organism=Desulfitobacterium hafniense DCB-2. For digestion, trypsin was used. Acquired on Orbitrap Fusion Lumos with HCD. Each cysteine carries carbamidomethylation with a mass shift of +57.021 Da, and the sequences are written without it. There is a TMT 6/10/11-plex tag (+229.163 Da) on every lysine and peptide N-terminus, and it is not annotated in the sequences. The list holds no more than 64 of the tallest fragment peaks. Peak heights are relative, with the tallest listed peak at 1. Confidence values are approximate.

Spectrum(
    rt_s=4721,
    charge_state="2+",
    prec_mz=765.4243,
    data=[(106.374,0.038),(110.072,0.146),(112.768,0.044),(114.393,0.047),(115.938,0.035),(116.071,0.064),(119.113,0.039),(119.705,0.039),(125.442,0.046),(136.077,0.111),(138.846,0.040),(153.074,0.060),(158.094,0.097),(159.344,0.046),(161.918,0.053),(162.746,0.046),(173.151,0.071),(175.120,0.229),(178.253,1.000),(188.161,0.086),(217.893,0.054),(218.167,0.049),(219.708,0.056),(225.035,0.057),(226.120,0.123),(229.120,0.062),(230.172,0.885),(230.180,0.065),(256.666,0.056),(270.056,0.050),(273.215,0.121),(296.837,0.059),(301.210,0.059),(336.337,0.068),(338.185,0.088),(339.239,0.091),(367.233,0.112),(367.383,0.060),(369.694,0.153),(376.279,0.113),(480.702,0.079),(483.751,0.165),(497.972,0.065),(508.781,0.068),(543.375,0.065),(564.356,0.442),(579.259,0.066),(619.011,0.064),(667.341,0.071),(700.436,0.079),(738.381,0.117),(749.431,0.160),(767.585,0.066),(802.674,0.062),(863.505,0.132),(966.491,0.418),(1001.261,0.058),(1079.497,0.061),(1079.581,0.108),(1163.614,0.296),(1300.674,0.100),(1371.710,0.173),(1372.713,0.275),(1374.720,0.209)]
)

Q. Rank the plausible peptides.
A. HGNEALDLIYR
Confidence: 99%

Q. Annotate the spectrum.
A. {"110.072": "Imm-H", "136.077": "Imm-Y", "158.094": "y(1)-NH3", "175.120": "y(1)", "230.172": "cleaved tag", "338.185": "y(2)", "339.239": "a(1)", "367.233": "b(1)", "369.694": "b(5)++", "483.751": "b(7)++", "564.356": "y(4)", "667.341": "b(4)", "738.381": "b(5)", "863.505": "y(7)", "966.491": "b(7)", "1079.581": "b(8)", "1163.614": "y(10)"}

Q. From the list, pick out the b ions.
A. b1, b4, b5, b7 and b8.

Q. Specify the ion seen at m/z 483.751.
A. m/z 483.751 = b(7)++; the first 7 residues (HGNEALD), charge 2+.